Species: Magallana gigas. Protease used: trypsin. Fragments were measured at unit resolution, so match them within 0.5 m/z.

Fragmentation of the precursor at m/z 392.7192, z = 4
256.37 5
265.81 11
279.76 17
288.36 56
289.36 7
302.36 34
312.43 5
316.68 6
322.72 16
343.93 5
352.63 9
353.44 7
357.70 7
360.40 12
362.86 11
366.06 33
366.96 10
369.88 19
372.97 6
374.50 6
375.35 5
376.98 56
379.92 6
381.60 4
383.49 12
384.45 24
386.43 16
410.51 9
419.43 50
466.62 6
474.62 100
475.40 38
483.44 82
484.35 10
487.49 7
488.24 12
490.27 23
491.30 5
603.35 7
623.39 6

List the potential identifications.
M(ox)KDVLQITPHEIK, fairly high, 95%

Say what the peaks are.
y12 3+ or b12 3+	474.62
y8 2+	483.44
y7 2+	419.43
b5 2+	302.36
b6 2+	366.06
b4	490.27
y8 3+	322.72
y9 3+	360.40
y6 2+	362.86
b5	603.35
y5	623.39
b4 13C	491.30

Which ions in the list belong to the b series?
b4, b5 and b6.

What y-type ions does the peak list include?
y5, y6, y7, y8 and y9.

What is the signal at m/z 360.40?
You are looking at y9 3+ at m/z 360.40, which corresponds to the last 9 residues (LQITPHEIK), charge 3+.